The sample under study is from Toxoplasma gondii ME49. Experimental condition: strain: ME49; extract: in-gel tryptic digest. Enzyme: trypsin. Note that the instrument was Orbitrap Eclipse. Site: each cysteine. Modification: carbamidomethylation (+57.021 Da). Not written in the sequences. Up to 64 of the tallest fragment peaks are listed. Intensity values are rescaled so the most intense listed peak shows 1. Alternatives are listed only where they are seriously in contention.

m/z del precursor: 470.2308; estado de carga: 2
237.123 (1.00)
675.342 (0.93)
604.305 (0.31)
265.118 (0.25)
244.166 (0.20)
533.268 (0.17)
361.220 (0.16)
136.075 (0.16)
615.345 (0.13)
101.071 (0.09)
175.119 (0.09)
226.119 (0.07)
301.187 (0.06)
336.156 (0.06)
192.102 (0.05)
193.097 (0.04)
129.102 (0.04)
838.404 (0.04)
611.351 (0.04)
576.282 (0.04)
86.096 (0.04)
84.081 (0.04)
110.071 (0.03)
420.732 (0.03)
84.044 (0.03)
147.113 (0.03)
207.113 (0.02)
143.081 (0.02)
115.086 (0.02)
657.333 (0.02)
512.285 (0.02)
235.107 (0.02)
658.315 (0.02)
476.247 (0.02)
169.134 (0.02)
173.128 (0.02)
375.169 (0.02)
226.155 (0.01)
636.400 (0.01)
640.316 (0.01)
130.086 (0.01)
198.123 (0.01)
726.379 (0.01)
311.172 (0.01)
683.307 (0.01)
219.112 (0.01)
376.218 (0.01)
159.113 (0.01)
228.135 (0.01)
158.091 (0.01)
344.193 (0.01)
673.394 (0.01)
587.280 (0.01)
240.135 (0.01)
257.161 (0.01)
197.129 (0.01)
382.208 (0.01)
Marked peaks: y(1) (175.119), y(3) (361.220), y(4) (476.247), y(5) (533.268), y(6) (604.305), y(7) (675.342), y(8) (838.404), b(2) (265.118), b(3) (336.156), y(1)-17 (158.091), y(2)-17 (257.161), y(3)-17 (344.193), y(6)-17 (587.280), y(7)-18 (657.333), y(7)-17 (658.315), a(2) (237.123), int AA-28 (115.086), int AA (143.081), int YA-28 (207.113), int YA (235.107), imm(Y) (136.075)
Proposed sequence: TYAAGDSVR (confident, 99%)
Modified residues: none; Elemental formula: C39H62N12O15; Theoretical neutral mass: 938.4458 Da; Mass error: +1.4 ppm; Cleavages seen: 7 of 8; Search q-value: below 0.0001; Protein: Bacterial alpha-2-macroglobulin MG10 domain-containing protein (TGME49_288000, S8EWM8); Position in protein: 1535-1543; Stretches of unproven order: S7-V8